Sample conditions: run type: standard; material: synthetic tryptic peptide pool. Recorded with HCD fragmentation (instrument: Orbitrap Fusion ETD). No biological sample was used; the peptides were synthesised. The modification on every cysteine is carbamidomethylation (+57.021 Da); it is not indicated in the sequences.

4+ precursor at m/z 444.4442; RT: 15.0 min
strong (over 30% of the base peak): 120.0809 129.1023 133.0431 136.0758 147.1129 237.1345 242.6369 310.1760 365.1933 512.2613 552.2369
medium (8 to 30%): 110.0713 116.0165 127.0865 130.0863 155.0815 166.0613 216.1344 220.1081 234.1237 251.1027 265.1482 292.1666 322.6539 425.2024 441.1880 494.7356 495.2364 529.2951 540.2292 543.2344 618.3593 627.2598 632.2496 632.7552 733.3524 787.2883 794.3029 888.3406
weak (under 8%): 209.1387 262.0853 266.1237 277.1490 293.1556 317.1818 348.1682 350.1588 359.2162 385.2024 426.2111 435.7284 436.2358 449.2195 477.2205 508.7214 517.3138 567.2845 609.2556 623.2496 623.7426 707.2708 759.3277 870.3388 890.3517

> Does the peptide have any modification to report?
No modifications to list.

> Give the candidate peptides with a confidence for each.
1. VHQFCSKTCSDDYK (confident, 99%)

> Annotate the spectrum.
147.11 y(1)
310.18 y(2)
425.20 y(3)
540.23 y(4)
627.26 y(5)
787.29 y(6)
888.34 y(7)
508.72 y(8)++
552.24 y(9)++
632.25 y(10)++
237.13 b(2)
365.19 b(3)
512.26 b(4)
759.33 b(6)
494.74 b(8)++
129.10 y(1)-H2O
130.09 y(1)-NH3
292.17 y(2)-H2O
609.26 y(5)-H2O
543.23 y(9)-H2O++
623.25 y(10)-H2O++
623.74 y(10)-NH3++
348.17 b(3)-NH3
495.24 b(4)-NH3
209.14 a(2)
216.13 internal SK
262.09 internal TC
266.12 internal HQ
317.18 internal SKT
110.07 Imm-H
120.08 Imm-F
133.04 Imm-C(cam)
136.08 Imm-Y
426.21 y(3) isotope
632.76 y(10)++ isotope